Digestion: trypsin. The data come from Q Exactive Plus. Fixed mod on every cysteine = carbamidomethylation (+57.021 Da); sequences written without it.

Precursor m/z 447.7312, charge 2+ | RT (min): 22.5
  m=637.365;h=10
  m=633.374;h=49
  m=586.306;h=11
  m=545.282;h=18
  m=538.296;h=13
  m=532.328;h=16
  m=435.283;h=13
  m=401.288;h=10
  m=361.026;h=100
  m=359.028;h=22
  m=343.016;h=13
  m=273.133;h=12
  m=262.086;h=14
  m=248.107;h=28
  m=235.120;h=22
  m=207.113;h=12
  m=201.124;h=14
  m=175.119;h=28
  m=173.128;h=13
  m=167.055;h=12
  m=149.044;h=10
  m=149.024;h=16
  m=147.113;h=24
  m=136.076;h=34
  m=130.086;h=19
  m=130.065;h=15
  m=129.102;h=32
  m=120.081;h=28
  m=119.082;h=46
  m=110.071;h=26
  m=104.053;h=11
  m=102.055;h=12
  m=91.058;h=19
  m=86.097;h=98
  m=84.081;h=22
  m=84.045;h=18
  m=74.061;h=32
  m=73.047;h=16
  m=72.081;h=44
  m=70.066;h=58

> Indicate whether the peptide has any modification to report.
Nope.

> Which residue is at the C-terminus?
R (arginine).

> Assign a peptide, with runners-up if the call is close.
TCTMILR - 0.95

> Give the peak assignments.
a1 (74.061); Imm-L/I (86.097); Imm-M (104.053); y1 (175.119); b2 (262.086); y3 (401.288); y4 (532.328); y5 (633.374)